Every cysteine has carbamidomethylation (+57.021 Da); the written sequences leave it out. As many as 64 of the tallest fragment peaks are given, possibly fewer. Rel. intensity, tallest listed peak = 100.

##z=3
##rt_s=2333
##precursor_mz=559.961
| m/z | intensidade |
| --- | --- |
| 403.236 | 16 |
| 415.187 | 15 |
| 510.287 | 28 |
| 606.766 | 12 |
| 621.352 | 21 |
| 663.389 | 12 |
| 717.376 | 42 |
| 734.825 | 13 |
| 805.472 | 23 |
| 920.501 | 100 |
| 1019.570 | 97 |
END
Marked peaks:
403.236: y7^2
415.187: int. EDAV
510.287: y9^2
621.352: y5
717.376: y13^2
805.472: y7
920.501: y8
1019.570: y9
First choice: MIEDAVVDALNKGFR 0.90
Calculated mass: 1676.8556 Da
Matched intensity: 90%
Bond coverage: 5 of 14
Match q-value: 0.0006
Measured neutral mass: 1676.861 Da

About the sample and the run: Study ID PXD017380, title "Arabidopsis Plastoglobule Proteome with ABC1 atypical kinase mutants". Sample: Arabidopsis thaliana. Experimental condition: strain: Col-0; time: 2.5 weeks growth; medium: soil, 16 hour photoperiod. For digestion, trypsin was used. Data acquired on Q Exactive.